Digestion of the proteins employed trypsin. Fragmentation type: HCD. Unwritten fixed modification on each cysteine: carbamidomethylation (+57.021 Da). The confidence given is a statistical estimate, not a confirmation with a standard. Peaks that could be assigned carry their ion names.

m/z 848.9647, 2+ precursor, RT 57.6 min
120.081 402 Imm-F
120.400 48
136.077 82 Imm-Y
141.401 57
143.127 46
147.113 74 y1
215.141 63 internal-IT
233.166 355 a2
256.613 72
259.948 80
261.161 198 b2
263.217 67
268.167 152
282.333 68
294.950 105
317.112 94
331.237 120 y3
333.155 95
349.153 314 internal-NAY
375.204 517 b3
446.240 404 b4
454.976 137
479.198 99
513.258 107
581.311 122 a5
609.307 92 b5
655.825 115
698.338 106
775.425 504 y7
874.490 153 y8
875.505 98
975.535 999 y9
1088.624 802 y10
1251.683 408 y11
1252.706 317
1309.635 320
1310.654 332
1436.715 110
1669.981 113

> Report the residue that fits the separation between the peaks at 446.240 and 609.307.
A difference of 163.067 is observed; it matches tyrosine (Y), residue mass 163.063.

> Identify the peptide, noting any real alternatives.
1. FLNAYITVSEEVALK (confident)